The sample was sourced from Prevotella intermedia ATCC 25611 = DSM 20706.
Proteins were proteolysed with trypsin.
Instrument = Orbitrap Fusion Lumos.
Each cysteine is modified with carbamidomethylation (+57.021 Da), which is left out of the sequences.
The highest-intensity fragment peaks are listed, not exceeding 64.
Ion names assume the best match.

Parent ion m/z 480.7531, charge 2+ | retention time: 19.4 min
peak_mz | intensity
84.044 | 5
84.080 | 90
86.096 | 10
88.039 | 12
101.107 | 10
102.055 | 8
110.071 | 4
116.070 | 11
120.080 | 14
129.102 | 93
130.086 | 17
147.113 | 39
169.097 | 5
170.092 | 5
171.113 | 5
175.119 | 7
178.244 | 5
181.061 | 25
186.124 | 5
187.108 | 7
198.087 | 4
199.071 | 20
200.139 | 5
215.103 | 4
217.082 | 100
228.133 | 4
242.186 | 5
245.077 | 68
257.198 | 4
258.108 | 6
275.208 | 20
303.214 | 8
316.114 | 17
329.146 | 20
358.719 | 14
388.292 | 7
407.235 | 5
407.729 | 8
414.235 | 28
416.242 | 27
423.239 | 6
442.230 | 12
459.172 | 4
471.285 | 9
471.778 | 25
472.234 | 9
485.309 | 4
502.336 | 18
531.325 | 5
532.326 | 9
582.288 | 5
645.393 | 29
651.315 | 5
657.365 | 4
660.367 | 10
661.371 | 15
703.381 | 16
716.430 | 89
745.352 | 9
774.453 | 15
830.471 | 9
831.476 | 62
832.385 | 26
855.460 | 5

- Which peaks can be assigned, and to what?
  y1 +K	147.113
y2 +K	275.208
y3 +L	388.292
y4 +N	502.336
y5 +E[Methyl]	645.393
y6 +A	716.430
y6(2+)	358.719
y7(2+) +E	423.239
b2 +DE	245.077
b3 +A	316.114
b4 +E[Methyl]	459.172
y1-H2O	129.102
y1-NH3	130.086
y2-H2O	257.198
y4-NH3	485.309
y7-H2O(2+)	414.235
a1	88.039
a2	217.082
internal AE[Methyl]-CO	187.108
internal NL-CO	200.139
internal AE[Methyl]	215.103
internal NL	228.133
internal LK	242.186
internal E[Methyl]N	258.108
internal AE[Methyl]N	329.146
internal AE[Methyl]NL	442.230
immonium E-H2O	84.044
immonium K-NH3	84.080
immonium L/I	86.096
immonium K	101.107
immonium E	102.055

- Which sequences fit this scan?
  DEAE[Methyl]NLKK
Probability: 90%
Other contenders: none

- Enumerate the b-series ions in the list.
  b2, b3 and b4.

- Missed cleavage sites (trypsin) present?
  No cut occurred after K7, so the count is 1.

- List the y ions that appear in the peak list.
  y1, y2, y3, y4, y5, y6 and y7.

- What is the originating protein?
  Large ribosomal subunit protein bL12 (rplL, A0A0S3UJD0), residues 107 to 114.